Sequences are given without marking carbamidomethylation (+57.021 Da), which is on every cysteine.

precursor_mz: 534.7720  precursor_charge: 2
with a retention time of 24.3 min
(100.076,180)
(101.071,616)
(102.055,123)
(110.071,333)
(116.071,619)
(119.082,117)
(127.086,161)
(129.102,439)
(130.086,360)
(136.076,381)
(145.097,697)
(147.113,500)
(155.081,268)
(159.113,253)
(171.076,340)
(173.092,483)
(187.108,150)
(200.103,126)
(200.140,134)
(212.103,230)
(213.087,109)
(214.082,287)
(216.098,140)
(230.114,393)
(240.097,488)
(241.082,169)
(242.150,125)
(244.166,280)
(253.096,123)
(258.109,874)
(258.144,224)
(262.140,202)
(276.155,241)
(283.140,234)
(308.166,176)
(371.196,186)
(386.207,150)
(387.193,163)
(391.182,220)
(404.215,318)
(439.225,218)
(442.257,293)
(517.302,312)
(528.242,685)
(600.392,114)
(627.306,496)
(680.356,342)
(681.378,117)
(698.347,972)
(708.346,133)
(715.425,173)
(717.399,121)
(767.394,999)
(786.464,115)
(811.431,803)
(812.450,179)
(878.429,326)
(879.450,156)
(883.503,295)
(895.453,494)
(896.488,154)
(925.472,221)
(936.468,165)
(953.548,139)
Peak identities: 102.055: imm(E) | 110.071: imm(H) | 116.071: a1 | 129.102: y1-H2O | 130.086: y1-NH3 | 147.113: y1 | 230.114: a2 | 240.097: b2-H2O | 241.082: b2-NH3 | 258.109: b2 | 262.140: y2 | 371.196: b3 | 391.182: y3 | 528.242: y4 | 627.306: y5 | 698.347: y6 | 811.431: y7 | 925.472: y8
First choice: (ac)-TNLAVHEDK (confidence 0.99)
Formula: C45H73N13O17; Precursor error: +4.4 ppm; Explained intensity: 41%; Species: Homo sapiens; Observed mass: 1067.529 Da

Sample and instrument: The material is from Homo sapiens. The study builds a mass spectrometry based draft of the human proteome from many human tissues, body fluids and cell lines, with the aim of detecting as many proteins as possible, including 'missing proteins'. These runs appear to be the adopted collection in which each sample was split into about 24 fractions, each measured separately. The peptides come from proteins digested with trypsin. Dissociation method: HCD.